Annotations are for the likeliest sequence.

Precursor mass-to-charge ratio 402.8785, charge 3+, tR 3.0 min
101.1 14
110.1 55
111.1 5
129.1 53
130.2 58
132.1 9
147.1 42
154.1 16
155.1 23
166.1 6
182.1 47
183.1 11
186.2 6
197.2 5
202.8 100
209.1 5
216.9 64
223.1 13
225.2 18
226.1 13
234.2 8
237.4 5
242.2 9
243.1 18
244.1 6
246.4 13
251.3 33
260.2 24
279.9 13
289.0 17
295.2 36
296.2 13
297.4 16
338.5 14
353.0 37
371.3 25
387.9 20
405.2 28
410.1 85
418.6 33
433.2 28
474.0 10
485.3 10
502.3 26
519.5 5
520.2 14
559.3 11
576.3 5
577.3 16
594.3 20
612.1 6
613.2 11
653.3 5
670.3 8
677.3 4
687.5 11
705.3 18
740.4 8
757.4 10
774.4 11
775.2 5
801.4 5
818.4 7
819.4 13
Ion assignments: 147.1 y1 | 260.2 y2 | 502.3 y4 | 687.5 y6 | 774.4 y7 | 387.9 y7(2+) | 433.2 b4 | 520.2 b5 | 577.3 b6 | 289.0 b6(2+) | 705.3 b7 | 353.0 b7(2+) | 819.4 b8 | 410.1 b8(2+) | 129.1 y1-18 | 242.2 y2-18 | 371.3 y3-17 | 485.3 y4-17 | 670.3 y6-17 | 166.1 b2-17 | 559.3 b6-18 | 801.4 b8-18 | 155.1 a2 | 405.2 a4 | 110.1 imm(H) | 775.2 y7 iso1
Top hit: [Gln->pyro-Glu]-QALHSGQNQLK (secure, 99%)
PTMs: cyclisation to pyroglutamate on the N-terminus
Elemental formula: C51H83N17O17
Theoretical neutral mass: 1205.6153 Da

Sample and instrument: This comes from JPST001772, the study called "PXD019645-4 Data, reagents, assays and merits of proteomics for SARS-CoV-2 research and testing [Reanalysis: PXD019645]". Protease used: trypsin. Instrument: Orbitrap Fusion Lumos. Expect fragment mass errors of up to 0.5 m/z.